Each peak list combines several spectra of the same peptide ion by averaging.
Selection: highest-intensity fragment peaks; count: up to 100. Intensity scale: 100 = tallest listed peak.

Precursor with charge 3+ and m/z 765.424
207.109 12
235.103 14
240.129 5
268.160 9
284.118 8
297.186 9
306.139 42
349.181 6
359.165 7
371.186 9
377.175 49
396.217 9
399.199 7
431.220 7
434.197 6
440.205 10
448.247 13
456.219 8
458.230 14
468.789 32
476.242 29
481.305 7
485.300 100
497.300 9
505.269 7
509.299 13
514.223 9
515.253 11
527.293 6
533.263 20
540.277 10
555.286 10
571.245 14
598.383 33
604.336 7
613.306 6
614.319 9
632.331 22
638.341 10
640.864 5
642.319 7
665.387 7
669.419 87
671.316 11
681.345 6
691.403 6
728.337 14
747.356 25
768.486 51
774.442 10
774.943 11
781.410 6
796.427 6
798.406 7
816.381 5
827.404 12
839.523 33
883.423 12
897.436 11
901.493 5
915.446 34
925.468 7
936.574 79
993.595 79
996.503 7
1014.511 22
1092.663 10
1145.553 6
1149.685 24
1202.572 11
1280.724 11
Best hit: SFAAVGVDPAVMGVGPAVAIPAAVK
Estimated confidence: 99%
Chemical formula: C105H172N26O29S | Monoisotopic mass: 2293.2504 Da | Backbone bonds with an ion: 18 of 24
Interpreted peaks: y5 at 485.300; y7 at 669.419; y11 at 993.595; y10 at 936.574; y8 at 768.486; b4 at 377.175; b3 at 306.139; b10 at 915.446; y6 at 598.383; y9 at 839.523; y10++ at 468.789; b5 at 476.242; b8 at 747.356; y13 at 1149.685; b7 at 632.331; b11 at 1014.511; b6 at 533.263; b5-H2O at 458.230; b2 at 235.103; a5 at 448.247; a2 at 207.109; y17++ M+1 at 774.943; b6-H2O at 515.253; b13 at 1202.572; b10-H2O at 897.436; y14 at 1280.724; y17++ at 774.442; PAVMGV internal at 555.286; y12 at 1092.663; VGVD internal at 371.186; y11++ at 497.300; PAV internal at 268.160; b7-H2O at 614.319; PAVMG internal at 456.219; DPA internal at 284.118; b4-H2O at 359.165; a7 at 604.336; a6 at 505.269; PAVM internal at 399.199; b11-H2O at 996.503; b12 at 1145.553; a4 at 349.181; y20-NH3++ at 901.493; y14++ at 640.864; PAA internal at 240.129

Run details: Taxon: Zea mays. Acquired with CID fragmentation.